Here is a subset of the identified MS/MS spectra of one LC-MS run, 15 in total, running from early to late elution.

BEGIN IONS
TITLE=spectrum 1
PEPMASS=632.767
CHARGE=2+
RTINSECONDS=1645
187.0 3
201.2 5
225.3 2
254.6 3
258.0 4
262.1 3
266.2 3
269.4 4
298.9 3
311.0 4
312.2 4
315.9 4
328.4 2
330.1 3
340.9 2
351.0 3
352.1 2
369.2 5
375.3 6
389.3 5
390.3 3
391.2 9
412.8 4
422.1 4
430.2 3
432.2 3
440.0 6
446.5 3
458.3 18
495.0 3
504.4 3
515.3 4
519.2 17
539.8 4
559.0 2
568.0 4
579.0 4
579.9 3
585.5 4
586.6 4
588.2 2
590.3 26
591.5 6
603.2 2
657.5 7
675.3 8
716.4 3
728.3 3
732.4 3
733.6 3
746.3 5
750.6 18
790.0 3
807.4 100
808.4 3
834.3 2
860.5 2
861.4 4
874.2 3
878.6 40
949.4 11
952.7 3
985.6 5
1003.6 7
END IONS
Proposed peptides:
1. GEEAAGC(cam)AQESR	0.99
Fragment annotation:
187.0 → b2
262.1 → y2
369.2 → b4-18
391.2 → y3
430.2 → a5
458.3 → b5
515.3 → b6
519.2 → y4
590.3 → y5
591.5 → y5 M+1
675.3 → b7
728.3 → b8-18
732.4 → y6-18
746.3 → b8
750.6 → y6
807.4 → y7
808.4 → y7 M+1
861.4 → y8-17
878.6 → y8
949.4 → y9

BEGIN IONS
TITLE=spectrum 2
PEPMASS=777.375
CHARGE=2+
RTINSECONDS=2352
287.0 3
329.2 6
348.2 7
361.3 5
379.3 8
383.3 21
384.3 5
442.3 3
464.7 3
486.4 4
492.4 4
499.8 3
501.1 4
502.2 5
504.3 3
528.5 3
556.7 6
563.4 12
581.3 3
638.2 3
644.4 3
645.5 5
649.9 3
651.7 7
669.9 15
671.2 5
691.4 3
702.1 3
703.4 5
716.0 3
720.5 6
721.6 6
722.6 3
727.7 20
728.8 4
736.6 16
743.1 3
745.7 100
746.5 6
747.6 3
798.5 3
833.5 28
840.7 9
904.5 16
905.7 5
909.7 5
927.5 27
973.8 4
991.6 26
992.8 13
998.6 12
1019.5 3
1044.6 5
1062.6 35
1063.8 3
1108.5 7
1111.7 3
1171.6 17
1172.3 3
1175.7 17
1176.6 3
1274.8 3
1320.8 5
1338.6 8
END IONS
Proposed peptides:
1. SKYLASASTM(ox)DHAR	0.99
Fragment annotation:
361.3 → b3-18
379.3 → b3
383.3 → y3
384.3 → y3 M+1
492.4 → b4
563.4 → b5
645.5 → y5
669.9 → y12^2+
703.4 → b7-18
721.6 → b7
722.6 → b7 M+1
833.5 → y7
904.5 → y8
905.7 → y8 M+1
909.7 → b9
991.6 → y9
992.8 → y9 M+1
1044.6 → y10-18
1062.6 → y10
1171.6 → b11
1175.7 → y11
1176.6 → y11 M+1
1320.8 → y12-18
1338.6 → y12

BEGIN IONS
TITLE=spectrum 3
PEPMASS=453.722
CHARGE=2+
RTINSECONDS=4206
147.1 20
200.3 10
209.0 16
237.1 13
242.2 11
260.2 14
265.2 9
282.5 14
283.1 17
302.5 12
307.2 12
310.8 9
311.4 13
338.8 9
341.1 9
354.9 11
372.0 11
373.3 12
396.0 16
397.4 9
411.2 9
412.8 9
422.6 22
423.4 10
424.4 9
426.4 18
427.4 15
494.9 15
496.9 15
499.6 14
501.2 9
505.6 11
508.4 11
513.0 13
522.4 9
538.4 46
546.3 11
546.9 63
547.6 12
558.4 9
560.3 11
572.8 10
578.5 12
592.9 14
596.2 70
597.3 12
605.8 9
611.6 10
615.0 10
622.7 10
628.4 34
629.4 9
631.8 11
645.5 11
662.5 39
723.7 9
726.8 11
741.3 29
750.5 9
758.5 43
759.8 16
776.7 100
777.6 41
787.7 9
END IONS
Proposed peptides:
1. FYTGAGYK	0.90
Fragment annotation:
147.1 → y1
283.1 → a2
596.2 → y6

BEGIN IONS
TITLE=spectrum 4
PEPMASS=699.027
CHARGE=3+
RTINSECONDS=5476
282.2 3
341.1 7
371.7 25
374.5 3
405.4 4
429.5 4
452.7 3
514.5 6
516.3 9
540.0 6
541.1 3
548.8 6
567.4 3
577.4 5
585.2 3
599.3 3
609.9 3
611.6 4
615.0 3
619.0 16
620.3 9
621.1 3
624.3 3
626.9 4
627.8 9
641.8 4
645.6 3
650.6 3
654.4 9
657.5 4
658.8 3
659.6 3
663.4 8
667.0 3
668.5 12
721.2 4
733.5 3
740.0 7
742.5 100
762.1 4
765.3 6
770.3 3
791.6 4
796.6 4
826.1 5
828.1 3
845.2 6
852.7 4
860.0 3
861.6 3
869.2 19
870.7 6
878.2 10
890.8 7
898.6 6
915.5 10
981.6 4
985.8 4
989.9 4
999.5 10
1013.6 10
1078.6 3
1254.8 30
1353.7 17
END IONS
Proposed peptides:
1. VGLAPETTETPTGVPEAAQAR	0.99
Fragment annotation:
371.7 → y7^2+
516.3 → y5
567.4 → b6
619.0 → b13-18^2+
627.8 → b13^2+
668.5 → b7
742.5 → y7
826.1 → b17^2+
861.6 → b18^2+
869.2 → y17-18^2+
878.2 → y17^2+
999.5 → y10 or b10
1254.8 → b13
1353.7 → b14

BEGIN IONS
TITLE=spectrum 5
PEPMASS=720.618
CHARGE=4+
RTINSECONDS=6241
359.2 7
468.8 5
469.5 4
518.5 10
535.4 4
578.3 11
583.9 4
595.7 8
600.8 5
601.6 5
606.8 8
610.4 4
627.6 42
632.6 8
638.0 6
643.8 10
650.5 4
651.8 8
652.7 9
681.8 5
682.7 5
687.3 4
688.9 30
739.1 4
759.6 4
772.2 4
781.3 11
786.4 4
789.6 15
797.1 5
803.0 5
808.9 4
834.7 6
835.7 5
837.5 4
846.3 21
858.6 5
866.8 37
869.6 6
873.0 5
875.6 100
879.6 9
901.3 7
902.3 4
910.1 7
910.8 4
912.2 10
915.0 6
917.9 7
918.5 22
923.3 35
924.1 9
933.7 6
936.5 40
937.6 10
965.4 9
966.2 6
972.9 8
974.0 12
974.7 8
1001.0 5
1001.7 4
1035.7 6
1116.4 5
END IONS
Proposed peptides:
1. KKPSIGGGGFSDKDLEDIVGGGDYKPDK	0.90
Fragment annotation:
359.2 → y3
518.5 → y10^2+
632.6 → y12^2+
808.9 → b16^2+
866.8 → b17^2+
879.6 → y8
918.5 → y9-18
923.3 → b18^2+
936.5 → y9
937.6 → y9 M+1
972.9 → b19^2+

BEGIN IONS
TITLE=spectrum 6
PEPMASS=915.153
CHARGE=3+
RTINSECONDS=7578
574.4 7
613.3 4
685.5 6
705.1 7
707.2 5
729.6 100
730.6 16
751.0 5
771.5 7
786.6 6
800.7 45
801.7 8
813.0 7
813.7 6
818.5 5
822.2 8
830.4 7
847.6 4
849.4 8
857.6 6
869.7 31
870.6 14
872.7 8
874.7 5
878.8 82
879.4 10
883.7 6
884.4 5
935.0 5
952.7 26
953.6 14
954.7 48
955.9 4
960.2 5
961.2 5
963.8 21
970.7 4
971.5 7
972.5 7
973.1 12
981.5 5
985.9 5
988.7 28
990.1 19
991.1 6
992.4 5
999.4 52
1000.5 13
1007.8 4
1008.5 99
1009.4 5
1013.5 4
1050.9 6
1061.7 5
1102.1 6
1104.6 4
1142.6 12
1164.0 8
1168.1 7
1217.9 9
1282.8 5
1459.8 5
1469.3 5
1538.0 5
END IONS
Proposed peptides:
1. RPLGNFTPPPTYAETLSTAPLTSGVR	0.90
Fragment annotation:
685.5 → b6
707.2 → b13^2+
729.6 → y7
730.6 → y7 M+1
771.5 → b14^2+
786.6 → b7
800.7 → y8
801.7 → y8 M+1
822.2 → b15^2+
869.7 → b16-18^2+
878.8 → b16^2+
952.7 → a9
963.8 → b18-18^2+ or b9-17
972.5 → b18^2+
988.7 → y10
999.4 → b19-18^2+
1008.5 → b19^2+
1164.0 → b22^2+

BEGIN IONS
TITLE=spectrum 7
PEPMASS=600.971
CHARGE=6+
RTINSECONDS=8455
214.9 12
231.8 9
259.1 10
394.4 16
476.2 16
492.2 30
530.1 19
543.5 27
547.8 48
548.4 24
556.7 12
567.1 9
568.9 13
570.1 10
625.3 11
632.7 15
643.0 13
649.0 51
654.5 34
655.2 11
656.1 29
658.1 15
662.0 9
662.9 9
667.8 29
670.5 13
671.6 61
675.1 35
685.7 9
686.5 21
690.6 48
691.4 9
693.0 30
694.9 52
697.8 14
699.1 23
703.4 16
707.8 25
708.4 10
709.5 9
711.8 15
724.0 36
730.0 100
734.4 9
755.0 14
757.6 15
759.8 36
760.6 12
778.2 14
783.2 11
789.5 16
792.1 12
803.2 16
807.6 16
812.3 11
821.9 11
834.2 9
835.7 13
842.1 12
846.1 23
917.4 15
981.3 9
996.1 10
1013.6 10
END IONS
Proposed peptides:
1. AC(cam)VVHGSDLKDMTPEQLDDILKYHTEIVFAR	0.90
Fragment annotation:
492.2 → y4
547.8 → b15^3+
567.1 → b5
654.5 → y16^3+
707.8 → b13^2+
730.0 → y18^3+
734.4 → y6
803.2 → y13^2+
981.3 → y16^2+

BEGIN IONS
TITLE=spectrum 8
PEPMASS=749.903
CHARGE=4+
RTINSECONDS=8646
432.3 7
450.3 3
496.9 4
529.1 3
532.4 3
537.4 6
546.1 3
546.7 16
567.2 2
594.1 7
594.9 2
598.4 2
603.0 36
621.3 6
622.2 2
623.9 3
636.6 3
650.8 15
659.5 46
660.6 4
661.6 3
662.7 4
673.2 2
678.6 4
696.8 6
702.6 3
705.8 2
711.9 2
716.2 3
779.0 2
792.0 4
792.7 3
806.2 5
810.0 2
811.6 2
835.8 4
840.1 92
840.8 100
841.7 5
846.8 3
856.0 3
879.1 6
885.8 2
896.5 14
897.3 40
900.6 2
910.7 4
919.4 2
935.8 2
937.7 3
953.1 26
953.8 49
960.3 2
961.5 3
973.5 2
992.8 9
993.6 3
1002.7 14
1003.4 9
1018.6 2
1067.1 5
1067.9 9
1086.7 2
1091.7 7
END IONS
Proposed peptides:
1. HIADLAGNAEVILPVPAFNVINGGSHAGNK picked at isotope +1	0.90
Fragment annotation:
546.7 → b11^2+
603.0 → b12^2+
659.5 → b13^2+
678.6 → b7
840.1 → y17^2+
896.5 → y18^2+
953.1 → y19^2+
992.8 → b10
1002.7 → y20^2+
1091.7 → b11

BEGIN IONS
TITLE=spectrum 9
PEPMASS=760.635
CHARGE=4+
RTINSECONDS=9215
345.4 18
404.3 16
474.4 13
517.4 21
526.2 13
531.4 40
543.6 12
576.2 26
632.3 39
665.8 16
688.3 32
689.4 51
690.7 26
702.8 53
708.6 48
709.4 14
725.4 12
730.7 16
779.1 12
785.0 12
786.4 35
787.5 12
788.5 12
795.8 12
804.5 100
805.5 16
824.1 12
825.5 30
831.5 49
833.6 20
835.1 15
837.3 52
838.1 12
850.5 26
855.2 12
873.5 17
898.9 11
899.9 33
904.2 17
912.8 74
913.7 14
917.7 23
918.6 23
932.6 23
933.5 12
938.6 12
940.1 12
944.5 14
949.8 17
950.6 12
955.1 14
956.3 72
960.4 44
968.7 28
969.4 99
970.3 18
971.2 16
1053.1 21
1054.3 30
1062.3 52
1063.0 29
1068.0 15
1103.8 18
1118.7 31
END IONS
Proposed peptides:
1. QVYMALPQGDKVQAMYIWIDGTGEGLR	0.99
Fragment annotation:
345.4 → y3
474.4 → y4
531.4 → y5
576.2 → b5-17
632.3 → y6
688.3 → b6-18
689.4 → y7
779.1 → y21^3+
786.4 → b7-17 or y8-18
804.5 → y8
805.5 → y8 M+1
912.8 → b16^2+
917.7 → y9
969.4 → y17^2+ or b17^2+
1062.3 → b18^2+
1103.8 → y10 or b10
1118.7 → b19^2+

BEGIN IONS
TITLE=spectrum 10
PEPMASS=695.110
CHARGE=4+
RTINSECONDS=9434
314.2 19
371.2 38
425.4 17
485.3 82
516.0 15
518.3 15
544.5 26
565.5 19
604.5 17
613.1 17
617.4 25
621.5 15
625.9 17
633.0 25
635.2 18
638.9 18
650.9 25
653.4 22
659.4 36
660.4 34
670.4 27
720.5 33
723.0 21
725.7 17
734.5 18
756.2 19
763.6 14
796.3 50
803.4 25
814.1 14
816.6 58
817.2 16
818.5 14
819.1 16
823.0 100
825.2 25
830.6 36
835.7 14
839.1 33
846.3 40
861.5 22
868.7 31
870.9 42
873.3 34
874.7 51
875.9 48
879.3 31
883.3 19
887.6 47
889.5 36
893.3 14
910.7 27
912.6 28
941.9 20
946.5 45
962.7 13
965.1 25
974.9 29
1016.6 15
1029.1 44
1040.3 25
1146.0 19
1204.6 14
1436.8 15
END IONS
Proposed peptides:
1. AAVAPEEVSEVIFGHVLAAGC(cam)GQNPVR	0.99
Fragment annotation:
371.2 → y3
485.3 → y4
613.1 → y5
621.5 → y12^2+
670.4 → y6
818.5 → b16^2+
830.6 → y7
846.3 → y24^3+
879.3 → y25^3+
887.6 → y8
910.7 → b18^2+
962.7 → y18^2+
974.9 → b20^2+

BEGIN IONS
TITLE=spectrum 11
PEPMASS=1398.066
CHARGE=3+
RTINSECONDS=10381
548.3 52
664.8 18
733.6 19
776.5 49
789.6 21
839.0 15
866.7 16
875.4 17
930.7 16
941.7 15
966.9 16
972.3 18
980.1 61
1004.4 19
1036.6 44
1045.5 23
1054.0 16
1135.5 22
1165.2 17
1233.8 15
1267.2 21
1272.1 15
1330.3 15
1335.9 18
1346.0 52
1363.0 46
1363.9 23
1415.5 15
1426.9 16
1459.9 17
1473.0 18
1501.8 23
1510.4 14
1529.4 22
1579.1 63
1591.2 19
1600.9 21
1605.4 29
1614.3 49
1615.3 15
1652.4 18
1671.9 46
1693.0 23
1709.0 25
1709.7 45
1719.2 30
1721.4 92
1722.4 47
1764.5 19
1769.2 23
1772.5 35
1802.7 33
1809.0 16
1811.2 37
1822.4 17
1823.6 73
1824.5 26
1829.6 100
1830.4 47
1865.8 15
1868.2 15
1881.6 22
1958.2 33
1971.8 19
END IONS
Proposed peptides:
1. AVDHINTTIAPVLISSGLSVVEQEKLDNLMLDLDGTENK	0.90
Fragment annotation:
548.3 → y5
776.5 → y7
1004.4 → y9
1036.6 → b10
1135.5 → y10
1346.0 → b13
1473.0 → b28^2+
1529.4 → b29^2+
1579.1 → y29^2+
1614.3 → y30^2+
1671.9 → b17-18
1709.0 → b32^2+
1719.2 → y15
1721.4 → y32^2+

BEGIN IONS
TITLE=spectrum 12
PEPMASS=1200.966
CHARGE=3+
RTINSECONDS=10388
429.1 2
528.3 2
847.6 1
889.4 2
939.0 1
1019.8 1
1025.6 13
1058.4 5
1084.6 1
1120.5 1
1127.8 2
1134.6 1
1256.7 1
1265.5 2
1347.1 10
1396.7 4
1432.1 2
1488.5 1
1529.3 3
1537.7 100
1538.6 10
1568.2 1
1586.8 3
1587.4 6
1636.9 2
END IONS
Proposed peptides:
1. AEEVVPNAVYQFSQYVC(cam)EQTGLKLPQLPAPPK	0.90
Fragment annotation:
528.3 → b5
1025.6 → y27^3+
1058.4 → y28^3+
1127.8 → y20^2+
1265.5 → y22^2+
1347.1 → y23^2+
1396.7 → y24^2+
1537.7 → y27^2+

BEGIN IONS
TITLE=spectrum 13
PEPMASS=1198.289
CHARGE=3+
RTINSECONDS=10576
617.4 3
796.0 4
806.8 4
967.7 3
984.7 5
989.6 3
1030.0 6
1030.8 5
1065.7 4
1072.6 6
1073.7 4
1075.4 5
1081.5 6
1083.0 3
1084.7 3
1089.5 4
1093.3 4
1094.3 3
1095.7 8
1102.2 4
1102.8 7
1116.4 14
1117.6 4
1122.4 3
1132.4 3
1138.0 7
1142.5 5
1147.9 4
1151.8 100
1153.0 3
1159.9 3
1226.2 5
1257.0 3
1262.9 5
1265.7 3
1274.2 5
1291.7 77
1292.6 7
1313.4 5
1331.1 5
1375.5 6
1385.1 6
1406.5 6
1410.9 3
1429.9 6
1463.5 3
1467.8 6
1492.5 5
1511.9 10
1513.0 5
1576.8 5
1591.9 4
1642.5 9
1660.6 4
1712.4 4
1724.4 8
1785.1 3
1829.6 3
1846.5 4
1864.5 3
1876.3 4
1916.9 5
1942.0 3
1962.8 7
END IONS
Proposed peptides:
1. LIFGDALLMEPLDKYPLESGVPLPSPMDLMYK	0.90
Fragment annotation:
617.4 → b6
984.7 → y8
1081.5 → y9
1083.0 → y19^2+
1102.2 → b20^2+
1151.8 → b21^2+
1257.0 → b23^2+
1291.7 → y11
1292.6 → y11 M+1
1410.9 → b13-18
1576.8 → b29^2+
1642.5 → b30^2+

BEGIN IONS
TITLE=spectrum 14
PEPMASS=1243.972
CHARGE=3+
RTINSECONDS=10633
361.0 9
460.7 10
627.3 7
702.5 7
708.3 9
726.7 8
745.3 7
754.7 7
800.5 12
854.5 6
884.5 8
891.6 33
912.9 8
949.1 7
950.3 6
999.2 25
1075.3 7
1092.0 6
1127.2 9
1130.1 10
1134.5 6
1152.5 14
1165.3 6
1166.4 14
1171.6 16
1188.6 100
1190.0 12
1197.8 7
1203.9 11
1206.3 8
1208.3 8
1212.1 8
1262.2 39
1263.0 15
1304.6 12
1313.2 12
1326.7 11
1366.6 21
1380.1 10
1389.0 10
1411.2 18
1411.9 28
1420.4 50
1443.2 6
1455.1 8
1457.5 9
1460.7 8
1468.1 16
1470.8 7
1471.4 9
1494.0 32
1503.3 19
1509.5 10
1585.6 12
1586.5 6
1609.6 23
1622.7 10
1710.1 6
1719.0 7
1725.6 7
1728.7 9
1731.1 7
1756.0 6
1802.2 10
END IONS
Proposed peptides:
1. EQPGNTVSAGQEDFPSVLLETAASLPSLSPLSAAAFK	0.90
Fragment annotation:
627.3 → b6
708.3 → b7-18
884.5 → b9
891.6 → y9
1171.6 → b23^2+ or y12-17
1188.6 → y12
1206.3 → b24-18^2+
1411.2 → b28-18^2+
1420.4 → b28^2+
1460.7 → b14
1719.0 → b35^2+
1725.6 → b17-18

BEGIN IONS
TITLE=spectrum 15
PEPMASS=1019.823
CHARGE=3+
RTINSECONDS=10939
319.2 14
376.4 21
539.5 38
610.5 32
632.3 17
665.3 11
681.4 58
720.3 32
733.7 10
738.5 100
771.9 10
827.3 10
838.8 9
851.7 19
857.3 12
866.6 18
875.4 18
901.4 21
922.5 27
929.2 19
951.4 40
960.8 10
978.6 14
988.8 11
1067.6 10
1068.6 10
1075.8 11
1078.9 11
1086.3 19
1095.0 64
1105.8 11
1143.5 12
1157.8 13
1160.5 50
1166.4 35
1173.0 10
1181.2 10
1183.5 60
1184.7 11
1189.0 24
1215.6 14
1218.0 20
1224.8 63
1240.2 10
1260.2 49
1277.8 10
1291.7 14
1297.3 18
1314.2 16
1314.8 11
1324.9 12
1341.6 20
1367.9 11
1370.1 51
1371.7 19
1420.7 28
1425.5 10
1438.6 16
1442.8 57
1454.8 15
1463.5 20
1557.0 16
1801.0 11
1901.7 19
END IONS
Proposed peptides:
1. NGPEYASFFAVMGASAAMVFSALGAAYGTAK	0.99
Fragment annotation:
319.2 → y3
376.4 → y4
539.5 → y5
610.5 → y6
632.3 → b6
681.4 → y7
738.5 → y8
851.7 → y9
866.6 → b8
922.5 → y10
929.2 → y20-18^2+
951.4 → b19^2+
978.6 → y21-18^2+
1067.6 → b10-17
1068.6 → b21^2+
1095.0 → b22-18^2+
1160.5 → b23^2+
1183.5 → b11
1189.0 → b24^2+
1215.6 → b25-18^2+
1224.8 → b25^2+
1240.2 → y26-18^2+
1260.2 → b26^2+
1314.8 → b12
1341.6 → b27^2+
1370.1 → b28^2+
1371.7 → b13
1420.7 → b29^2+
1442.8 → b14
1463.5 → y30-18^2+

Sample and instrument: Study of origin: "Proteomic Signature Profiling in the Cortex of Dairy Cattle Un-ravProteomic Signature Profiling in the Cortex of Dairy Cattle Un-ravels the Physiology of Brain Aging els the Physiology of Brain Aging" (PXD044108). The sample was obtained from Bos taurus. The sample: material: brain cortex; health: healthy; treatment: adult (7-12 years). Enzymatic digestion was performed using trypsin. Spectra from LTQ Orbitrap, fragmentation method CID. Low-resolution MS/MS; allow 0.5 m/z on fragment masses.